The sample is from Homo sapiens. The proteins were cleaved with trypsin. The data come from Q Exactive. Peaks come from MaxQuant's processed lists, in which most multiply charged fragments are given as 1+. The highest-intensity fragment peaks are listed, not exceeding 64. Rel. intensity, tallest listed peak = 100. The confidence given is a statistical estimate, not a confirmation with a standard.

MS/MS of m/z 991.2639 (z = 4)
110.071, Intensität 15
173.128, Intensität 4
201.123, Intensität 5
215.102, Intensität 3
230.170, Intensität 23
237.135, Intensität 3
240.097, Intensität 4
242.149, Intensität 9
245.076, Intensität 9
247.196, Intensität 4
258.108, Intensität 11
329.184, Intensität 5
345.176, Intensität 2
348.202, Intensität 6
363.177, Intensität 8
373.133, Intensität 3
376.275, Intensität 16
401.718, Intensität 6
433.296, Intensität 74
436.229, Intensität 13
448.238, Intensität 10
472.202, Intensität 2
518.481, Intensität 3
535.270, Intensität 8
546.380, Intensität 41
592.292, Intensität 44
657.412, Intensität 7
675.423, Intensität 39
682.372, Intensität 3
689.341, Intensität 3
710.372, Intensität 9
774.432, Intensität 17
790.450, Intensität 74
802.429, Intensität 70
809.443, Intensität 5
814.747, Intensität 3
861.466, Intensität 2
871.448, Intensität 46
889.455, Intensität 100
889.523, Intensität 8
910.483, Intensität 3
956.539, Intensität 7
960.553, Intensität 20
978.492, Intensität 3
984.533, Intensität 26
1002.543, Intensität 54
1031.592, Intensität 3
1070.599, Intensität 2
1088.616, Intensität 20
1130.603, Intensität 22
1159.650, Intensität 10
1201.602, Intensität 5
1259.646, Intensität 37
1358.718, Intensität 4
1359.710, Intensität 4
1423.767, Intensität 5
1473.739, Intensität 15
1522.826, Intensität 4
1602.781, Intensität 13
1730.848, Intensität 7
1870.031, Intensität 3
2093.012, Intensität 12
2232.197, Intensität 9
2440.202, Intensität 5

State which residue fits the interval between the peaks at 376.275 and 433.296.
They sit 57.021 apart, and that matches glycine (G) (residue mass 57.021).

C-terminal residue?
K = lysine.

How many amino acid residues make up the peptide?
It has 32 residues.

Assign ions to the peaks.
889.455 -> b6, 433.296 -> y2, 790.450 -> y5, 802.429 -> b5, 1002.543 -> b7, 871.448 -> b6-H2O, 592.292 -> b3, 546.380 -> y3, 675.423 -> y4, 1259.646 -> b9, 984.533 -> b7-H2O, 230.170 -> whole tag, 1130.603 -> b8, 960.553 -> y7, 1088.616 -> y9, 774.432 -> a5, 376.275 -> y1, 1473.739 -> b11, 110.071 -> imm. H, 1602.781 -> b12, 2093.012 -> b16, 258.108 -> internal-QE, 448.238 -> b1, 1159.650 -> y10, 245.076 -> internal-DE, 2232.197 -> y19, 710.372 -> internal-PQHPLH, 242.149 -> internal-LQ, 535.270 -> b2, 889.523 -> y6, 363.177 -> internal-PQH, 1730.848 -> b13, 657.412 -> y4-H2O, 348.202 -> internal-HPL, 329.184 -> internal-SLQ, 1423.767 -> y12, 201.123 -> internal-LS, 2440.202 -> b19, 1522.826 -> y13, 240.097 -> internal-QE-H2O, 1359.710 -> b10 isotope, 173.128 -> internal-LS-CO, 1358.718 -> b10, 1870.031 -> y16, 215.102 -> internal-VD, 689.341 -> b4, 237.135 -> internal-HV, 1031.592 -> y8, 373.133 -> internal-DEQ, 1070.599 -> y9-H2O, 472.202 -> internal-QEVD, 861.466 -> a6

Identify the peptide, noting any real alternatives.
[TMT6plex]-W[Dioxidation]SGPLSLQEVDEQPQHPLHVTYAGAAVDELGK[TMT6plex]
P(correct): 0.90

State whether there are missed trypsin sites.
None.

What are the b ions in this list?
b1, b2, b3, b4, b5, b6, b7, b8, b9, b10, b11, b12, b13, b16 and b19.

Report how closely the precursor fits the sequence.
The computed m/z is 991.2639; the error is therefore 0.0 ppm.

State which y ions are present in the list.
y1, y2, y3, y4, y5, y6, y7, y8, y9, y10, y12, y13, y16 and y19.